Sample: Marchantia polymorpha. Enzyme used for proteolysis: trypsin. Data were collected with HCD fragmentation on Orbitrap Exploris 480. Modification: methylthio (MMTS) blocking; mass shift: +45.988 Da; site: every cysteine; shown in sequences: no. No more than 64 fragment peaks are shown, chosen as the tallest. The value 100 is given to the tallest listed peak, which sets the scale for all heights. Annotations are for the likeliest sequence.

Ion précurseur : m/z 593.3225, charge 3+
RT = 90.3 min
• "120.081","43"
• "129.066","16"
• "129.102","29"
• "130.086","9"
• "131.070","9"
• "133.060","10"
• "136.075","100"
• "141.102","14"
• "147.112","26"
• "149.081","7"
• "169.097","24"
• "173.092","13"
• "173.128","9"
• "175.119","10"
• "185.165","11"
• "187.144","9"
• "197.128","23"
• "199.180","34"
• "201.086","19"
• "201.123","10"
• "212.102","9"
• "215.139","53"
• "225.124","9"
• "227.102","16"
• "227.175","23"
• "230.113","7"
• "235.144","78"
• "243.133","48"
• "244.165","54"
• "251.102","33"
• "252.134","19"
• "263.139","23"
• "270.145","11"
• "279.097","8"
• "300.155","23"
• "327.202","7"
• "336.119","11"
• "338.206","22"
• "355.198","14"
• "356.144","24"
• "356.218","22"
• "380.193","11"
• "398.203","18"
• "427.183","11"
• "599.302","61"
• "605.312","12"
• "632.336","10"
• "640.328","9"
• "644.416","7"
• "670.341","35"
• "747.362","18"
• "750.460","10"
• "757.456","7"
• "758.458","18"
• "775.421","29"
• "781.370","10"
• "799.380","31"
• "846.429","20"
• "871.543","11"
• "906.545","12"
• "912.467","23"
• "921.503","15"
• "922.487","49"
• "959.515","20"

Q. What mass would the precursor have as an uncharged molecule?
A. The neutral mass is 1776.946 Da, from (m/z − 1.00728) × 3.

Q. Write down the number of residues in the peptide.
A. 16 residues in total.

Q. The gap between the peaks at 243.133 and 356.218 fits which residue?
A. The difference is 113.085, which corresponds to leucine or isoleucine (L/I), residue mass 113.084.

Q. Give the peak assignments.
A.
- y1 +K, 147.112
- y2 +P, 244.165
- y5 +PEE, 599.302
- y5++, 300.155
- y6 +A, 670.341
- y7 +E, 799.380
- y8 +L, 912.467
- b2 +EI, 243.133
- b3 +L, 356.218
- y1-H2O, 129.102
- y1-NH3, 130.086
- y3-H2O, 355.198
- y7-H2O, 781.370
- b2-H2O, 225.124
- b3-H2O, 338.206
- a2, 215.139
- internal PAT-H2O, 252.134
- internal PAT, 270.145
- internal PEE, 356.144
- internal PATQ, 398.203
- internal EAPE, 427.183
- internal PATQLE, 640.328

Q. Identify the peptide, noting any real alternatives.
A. EILLPATQLEAPEEPK (prob. 99%)

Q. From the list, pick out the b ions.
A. b2 and b3.